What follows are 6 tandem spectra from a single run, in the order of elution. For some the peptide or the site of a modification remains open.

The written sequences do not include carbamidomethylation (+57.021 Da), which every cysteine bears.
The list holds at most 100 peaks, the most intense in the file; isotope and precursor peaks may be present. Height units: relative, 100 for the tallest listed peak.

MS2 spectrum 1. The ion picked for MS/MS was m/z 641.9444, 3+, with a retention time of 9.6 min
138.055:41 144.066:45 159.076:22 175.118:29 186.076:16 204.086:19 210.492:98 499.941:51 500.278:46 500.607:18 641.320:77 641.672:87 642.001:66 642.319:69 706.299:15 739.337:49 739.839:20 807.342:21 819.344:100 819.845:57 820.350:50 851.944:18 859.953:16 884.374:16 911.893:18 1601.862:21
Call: TGQCTCRPGVTGQACDR
Conf.: highly likely
Mass error: -1.7 ppm; Intensity explained: 35%; Backbone bonds with an ion: 7 of 16; From protein: Laminin subunit gamma-3 (LAMC3, Q9Y6N6); Protein positions: 933-949
Peak labels:
- 175.118: y1
- 706.299: y6
- 807.342: y7
- 739.337: y13++
- 819.344: y14++
- 911.893: y16++
- 159.076: b2
- 739.839: y13++ iso1
- 819.845: y14++ iso1
- 820.350: y14++ iso2

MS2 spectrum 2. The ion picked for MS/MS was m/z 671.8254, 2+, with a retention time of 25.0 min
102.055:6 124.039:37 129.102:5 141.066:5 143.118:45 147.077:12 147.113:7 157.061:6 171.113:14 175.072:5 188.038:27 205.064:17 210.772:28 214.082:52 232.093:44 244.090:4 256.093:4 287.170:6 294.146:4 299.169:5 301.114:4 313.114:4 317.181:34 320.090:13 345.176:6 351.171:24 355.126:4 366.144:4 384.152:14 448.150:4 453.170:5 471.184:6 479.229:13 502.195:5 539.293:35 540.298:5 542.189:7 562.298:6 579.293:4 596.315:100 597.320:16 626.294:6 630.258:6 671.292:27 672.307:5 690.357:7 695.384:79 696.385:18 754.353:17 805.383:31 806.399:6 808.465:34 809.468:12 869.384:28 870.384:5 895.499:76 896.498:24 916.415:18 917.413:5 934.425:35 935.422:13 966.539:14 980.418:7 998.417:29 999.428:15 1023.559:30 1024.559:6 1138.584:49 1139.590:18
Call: unknown

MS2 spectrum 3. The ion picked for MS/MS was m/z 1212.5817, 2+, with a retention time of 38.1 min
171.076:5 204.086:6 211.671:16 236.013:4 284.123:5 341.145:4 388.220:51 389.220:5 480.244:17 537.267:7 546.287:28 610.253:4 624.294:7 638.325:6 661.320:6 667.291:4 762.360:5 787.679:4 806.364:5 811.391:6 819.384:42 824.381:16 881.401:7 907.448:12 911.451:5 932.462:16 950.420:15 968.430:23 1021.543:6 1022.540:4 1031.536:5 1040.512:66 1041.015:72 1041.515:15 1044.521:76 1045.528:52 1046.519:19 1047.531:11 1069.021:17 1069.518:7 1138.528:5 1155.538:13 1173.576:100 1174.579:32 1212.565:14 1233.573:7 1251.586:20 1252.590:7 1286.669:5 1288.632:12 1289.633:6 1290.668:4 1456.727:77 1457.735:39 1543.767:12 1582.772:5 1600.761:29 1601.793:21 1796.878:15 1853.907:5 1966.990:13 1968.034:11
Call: no reliable match

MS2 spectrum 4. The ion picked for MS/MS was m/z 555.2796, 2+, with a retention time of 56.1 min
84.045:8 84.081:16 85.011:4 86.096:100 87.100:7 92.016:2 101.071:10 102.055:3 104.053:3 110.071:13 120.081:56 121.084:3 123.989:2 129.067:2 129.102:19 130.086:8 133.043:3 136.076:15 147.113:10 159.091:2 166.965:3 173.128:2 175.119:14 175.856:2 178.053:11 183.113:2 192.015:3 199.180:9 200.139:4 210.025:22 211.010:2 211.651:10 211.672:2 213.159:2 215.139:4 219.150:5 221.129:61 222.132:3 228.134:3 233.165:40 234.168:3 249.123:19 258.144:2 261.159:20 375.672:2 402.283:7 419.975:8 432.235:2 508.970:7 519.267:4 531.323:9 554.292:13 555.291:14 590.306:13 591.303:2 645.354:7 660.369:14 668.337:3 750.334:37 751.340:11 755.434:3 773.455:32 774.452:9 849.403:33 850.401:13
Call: LFVCASWAR
Conf.: almost certain
Mass error: -3.7 ppm; Intensity explained: 46%; Backbone bonds with an ion: 6 of 8; From protein: Matrix metalloproteinase-23 (MMP23B, O75900); Protein positions: 259-267
Peak labels:
- 175.119: y1
- 432.235: y3
- 519.267: y4
- 590.306: y5
- 750.334: y6
- 375.672: y6++
- 849.403: y7
- 261.159: b2
- 233.165: a2
- 86.096: imm L/I
- 120.081: imm F
- 133.043: imm C(cam)
- 159.091: imm W
- 87.100: imm L/I iso1
- 121.084: imm F iso1
- 234.168: a2 iso1
- 751.340: y6 iso1
- 850.401: y7 iso1

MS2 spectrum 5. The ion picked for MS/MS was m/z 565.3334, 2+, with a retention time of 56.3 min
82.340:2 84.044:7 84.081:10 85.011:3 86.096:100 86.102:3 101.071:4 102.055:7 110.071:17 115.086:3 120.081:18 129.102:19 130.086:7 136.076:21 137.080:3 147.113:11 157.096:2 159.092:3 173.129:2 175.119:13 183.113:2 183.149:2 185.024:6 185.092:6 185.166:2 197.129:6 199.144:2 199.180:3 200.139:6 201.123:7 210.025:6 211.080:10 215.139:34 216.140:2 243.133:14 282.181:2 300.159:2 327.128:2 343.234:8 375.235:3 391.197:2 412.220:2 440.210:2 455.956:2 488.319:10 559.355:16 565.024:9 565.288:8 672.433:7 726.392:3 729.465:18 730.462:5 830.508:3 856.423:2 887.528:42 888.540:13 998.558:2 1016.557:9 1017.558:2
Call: LEGTGLALSLR
Conf.: almost certain
Mass error: +1.7 ppm; Intensity explained: 55%; Backbone bonds with an ion: 8 of 10; From protein: Laminin subunit gamma-3 (LAMC3, Q9Y6N6); Protein positions: 577-587
Peak labels:
- 175.119: y1
- 375.235: y3
- 488.319: y4
- 559.355: y5
- 672.433: y6
- 729.465: y7
- 830.508: y8
- 887.528: y9
- 243.133: b2
- 300.159: b3
- 998.558: y10-H2O
- 440.210: b5-H2O
- 215.139: a2
- 173.129: internal LS-CO
- 183.113: internal LS-H2O
- 201.123: internal LS
- 84.044: imm E-H2O
- 86.096: imm L/I
- 102.055: imm E
- 730.462: y7 iso1

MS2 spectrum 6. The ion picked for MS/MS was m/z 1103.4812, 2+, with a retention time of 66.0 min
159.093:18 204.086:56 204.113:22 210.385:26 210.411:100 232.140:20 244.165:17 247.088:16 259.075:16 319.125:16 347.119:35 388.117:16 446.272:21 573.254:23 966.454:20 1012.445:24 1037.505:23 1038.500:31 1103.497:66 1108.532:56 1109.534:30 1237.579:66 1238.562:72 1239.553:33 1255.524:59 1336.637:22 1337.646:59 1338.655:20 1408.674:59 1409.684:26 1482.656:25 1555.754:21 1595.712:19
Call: WCYTLNIQDGEATCYSPK
Conf.: highly likely
Mass error: -1.3 ppm; Intensity explained: 19%; Backbone bonds with an ion: 6 of 17; From protein: Sushi repeat-containing protein SRPX2 (SRPX2, O60687); Protein positions: 58-75
Peak labels:
- 244.165: y2
- 1012.445: y9
- 1255.524: y11
- 1482.656: y13
- 1595.712: y14
- 347.119: b2
- 319.125: a2
- 159.093: imm W

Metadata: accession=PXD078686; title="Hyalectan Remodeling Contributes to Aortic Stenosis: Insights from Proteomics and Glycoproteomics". Species: Homo sapiens. Human aortic valve leaflets from heart transplant donors (controls) and from patients with calcific aortic valve disease, the latter split into noncalcified and calcified regions, were profiled by extracellular matrix proteomics to study hyalectan remodelling. This dataset holds the guanidine hydrochloride (core matrisome) extracts. Recorded for this sample: material: aortic valve leaflet; extract: 4 M guanidine hydrochloride extract (core matrisome), deglycosylated. enzyme=trypsin. The peptide ions were fragmented by HCD; the mass spectrometer was Q Exactive HF.